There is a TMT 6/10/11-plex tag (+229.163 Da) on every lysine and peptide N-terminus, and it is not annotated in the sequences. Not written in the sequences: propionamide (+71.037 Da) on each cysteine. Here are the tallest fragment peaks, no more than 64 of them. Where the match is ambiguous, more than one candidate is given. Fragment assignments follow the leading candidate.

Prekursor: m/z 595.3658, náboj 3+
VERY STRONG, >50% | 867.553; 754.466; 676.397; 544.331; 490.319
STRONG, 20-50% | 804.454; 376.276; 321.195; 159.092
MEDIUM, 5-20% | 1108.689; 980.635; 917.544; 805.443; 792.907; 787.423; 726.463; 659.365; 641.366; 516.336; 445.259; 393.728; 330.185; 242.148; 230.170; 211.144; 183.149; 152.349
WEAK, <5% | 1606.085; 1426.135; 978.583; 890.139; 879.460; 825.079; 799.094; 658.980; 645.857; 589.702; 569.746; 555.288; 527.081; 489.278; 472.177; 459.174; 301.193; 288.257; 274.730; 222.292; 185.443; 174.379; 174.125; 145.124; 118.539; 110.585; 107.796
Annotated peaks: 376.276 is y1 | 490.319 is y2 | 676.397 is y3 | 804.454 is y4 | 917.544 is y5 | 445.259 is b2 | 544.331 is b3 | 754.466 is b5 | 867.553 is b6 | 980.635 is b7 | 1108.689 is b8 | 659.365 is y3-NH3 | 330.185 is y3-NH3^2 | 787.423 is y4-NH3 | 516.336 is a3 | 183.149 is internal PI-CO | 211.144 is internal PI | 242.148 is internal LQ | 159.092 is imm. W | 230.170 is cleaved tag
Assignment: SQVPIILQWNK - high, 99%
Molecular formula: C78[13C]8H140N18[15N]2O20; Monoisotopic mass: 1783.0762 Da; Explained intensity: 76%; Backbone bonds with an ion: 8 of 10; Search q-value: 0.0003; Protein: Leucine-rich repeat LGI family member 2 (Lgi2, Q8K4Z0); Residues: 398-408; Organism: Mus musculus; Order taken from the database: S1-Q2, P4-I5

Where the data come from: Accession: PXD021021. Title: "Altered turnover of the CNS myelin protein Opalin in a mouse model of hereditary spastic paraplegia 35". Sample: Mus musculus. Conditions of this sample: material: brain myelin; mixed conditions: wild type and FA2H knockout at 6, 13 and 17 months. Proteins were digested with trypsin. The instrument used was LTQ Orbitrap Velos. The peak lists were processed by MaxQuant, which moves fragments of known charge to their 1+ m/z.